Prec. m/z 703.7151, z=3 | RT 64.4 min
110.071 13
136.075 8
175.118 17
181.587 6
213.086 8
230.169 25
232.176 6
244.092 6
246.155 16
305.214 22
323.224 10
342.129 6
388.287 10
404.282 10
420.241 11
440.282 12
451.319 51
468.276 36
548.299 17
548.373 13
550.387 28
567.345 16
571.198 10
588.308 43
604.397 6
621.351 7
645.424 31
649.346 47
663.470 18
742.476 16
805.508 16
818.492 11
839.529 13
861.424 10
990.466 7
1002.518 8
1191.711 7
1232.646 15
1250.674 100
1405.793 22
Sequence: (tmtpro)-DQTPDENDQVIVK(tmtpro)
Posterior probability: 0.99
Modified residues: a TMTpro tag on the N-terminus and a TMTpro tag on K13; Precursor error: -0.6 ppm; Intensity explained: 32%; Backbone bonds with an ion: 8 of 12; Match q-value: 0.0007; Protein match: Insulin-like growth factor 2 mRNA-binding protein 1 (Igf2bp1, O88477); Organism: Mus musculus; Order taken from the database: P4-D5, N7-V10
Peaks accounted for: [(451.319, "y1 +K(tmtpro)"), (550.387, "y2 +V"), (663.470, "y3 +I"), (420.241, "b1 +(tmtpro)-D"), (548.299, "b2 +Q"), (649.346, "b3 +T"), (861.424, "b5 +PD"), (990.466, "b6 +E"), (621.351, "a3"), (342.129, "internal PDE"), (571.198, "internal PDEND"), (305.214, "whole tag")]

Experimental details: Species of origin: Mus musculus. Conditions of this sample: material: chondrocytes; extract: total protein (unenriched); fraction: 01. Protease used: trypsin. Acquisition instrument: Orbitrap Fusion Lumos.